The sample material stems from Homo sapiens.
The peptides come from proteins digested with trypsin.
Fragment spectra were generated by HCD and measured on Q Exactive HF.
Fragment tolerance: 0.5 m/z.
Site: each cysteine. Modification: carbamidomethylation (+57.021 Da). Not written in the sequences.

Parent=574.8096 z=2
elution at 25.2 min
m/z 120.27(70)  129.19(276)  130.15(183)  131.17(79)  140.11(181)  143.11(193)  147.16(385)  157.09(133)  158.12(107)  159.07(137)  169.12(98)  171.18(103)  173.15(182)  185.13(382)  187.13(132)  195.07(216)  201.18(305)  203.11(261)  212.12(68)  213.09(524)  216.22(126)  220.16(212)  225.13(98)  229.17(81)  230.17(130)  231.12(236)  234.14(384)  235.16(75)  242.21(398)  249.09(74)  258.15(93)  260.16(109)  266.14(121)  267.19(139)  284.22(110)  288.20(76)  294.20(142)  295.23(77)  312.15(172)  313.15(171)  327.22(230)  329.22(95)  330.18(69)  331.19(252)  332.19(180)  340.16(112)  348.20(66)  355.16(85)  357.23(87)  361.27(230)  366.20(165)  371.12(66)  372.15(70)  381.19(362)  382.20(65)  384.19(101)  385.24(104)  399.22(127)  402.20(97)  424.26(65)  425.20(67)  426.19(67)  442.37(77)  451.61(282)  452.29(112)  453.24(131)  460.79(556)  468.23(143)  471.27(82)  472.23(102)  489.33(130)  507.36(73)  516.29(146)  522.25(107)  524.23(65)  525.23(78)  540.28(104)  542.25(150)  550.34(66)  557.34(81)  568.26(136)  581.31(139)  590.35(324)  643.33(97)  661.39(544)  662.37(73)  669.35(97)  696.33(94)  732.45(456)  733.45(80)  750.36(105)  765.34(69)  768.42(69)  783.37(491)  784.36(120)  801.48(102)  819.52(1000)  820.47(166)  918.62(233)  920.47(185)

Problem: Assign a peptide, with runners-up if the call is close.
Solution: ETVSAATQTIK
Estimated confidence: 0.99

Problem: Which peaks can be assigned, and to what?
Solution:
* 147.16 = y1
* 203.11 = a2
* 213.09 = b2-H2O
* 231.12 = b2
* 242.21 = y2-H2O
* 260.16 = y2
* 312.15 = b3-H2O
* 330.18 = b3
* 331.19 = y6++
* 361.27 = y3
* 399.22 = b4-H2O
* 489.33 = y4
* 590.35 = y5
* 661.39 = y6
* 662.37 = y6 isotope
* 732.45 = y7
* 733.45 = y7 isotope
* 801.48 = y8-H2O
* 819.52 = y8
* 820.47 = y8 isotope
* 918.62 = y9